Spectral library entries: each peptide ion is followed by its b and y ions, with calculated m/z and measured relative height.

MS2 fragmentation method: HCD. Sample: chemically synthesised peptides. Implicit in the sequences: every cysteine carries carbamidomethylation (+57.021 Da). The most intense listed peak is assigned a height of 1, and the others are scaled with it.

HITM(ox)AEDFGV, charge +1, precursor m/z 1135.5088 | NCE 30
(1018.430, 0.15) b9;(961.408, 0.32) b8;(814.340, 0.50) b7;(699.313, 0.24) b6;(637.283, 0.12) y6;(570.270, 0.30) b5;(499.233, 0.18) b4;(352.198, 0.31) b3;(251.150, 1.00) b2

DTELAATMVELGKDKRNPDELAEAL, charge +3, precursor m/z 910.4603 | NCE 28
(1299.639, 0.05) b24^2;(1264.121, 0.14) b23^2;(1257.149, 0.12) y23^2;(1255.664, 0.07) y11;(1199.600, 0.10) b22^2;(1192.628, 0.38) y22^2;(1136.086, 0.95) y21^2;(1127.569, 0.26) y10;(1100.568, 0.81) y20^2;(1065.049, 0.50) y19^2
(1043.018, 0.04) b19^2;(1014.525, 0.19) y18^2;(949.005, 0.20) y17^2;(899.471, 0.13) y16^2;(834.949, 0.11) y15^2;(801.906, 0.03) b15^2;(778.407, 0.08) y14^2;(702.330, 0.04) b7;(645.345, 0.04) y6;(628.336, 0.05) y11^2
(601.283, 0.10) b6;(530.246, 0.25) b5;(459.209, 0.41) b4;(346.124, 1.00) b3;(332.182, 0.04) y3;(217.082, 0.38) b2;(203.139, 0.26) y2;(132.102, 0.19) y1

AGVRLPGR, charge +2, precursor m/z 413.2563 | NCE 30
(651.394, 0.44) b7;(497.319, 0.27) b5;(442.277, 0.63) y4;(384.235, 0.36) b4;(377.738, 0.05) y7^2;(349.227, 0.11) y6^2;(329.193, 0.77) y3;(299.693, 0.04) y5^2;(297.690, 0.04) b6^2;(232.140, 0.07) y2
(228.134, 0.13) b3;(175.119, 1.00) y1;(129.066, 0.09) b2

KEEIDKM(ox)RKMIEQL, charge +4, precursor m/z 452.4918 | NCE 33
(774.400, 0.12) b12^2;(743.393, 0.09) b6;(654.344, 0.05) y10^2;(653.336, 0.03) b10^2;(615.298, 0.10) b5;(560.288, 0.04) y13^3;(559.288, 0.14) b13^3;(517.274, 0.22) y12^3;(516.602, 0.29) b12^3;(500.271, 0.06) b4
(474.260, 0.19) y11^3;(473.588, 0.11) b11^3;(436.565, 0.11) y10^3;(435.893, 0.03) b10^3;(392.213, 0.02) b9^3;(387.187, 0.14) b3;(381.215, 0.03) y6^2;(372.200, 0.04) b6^2;(260.160, 0.01) y2;(258.145, 0.05) b2
(132.102, 1.00) y1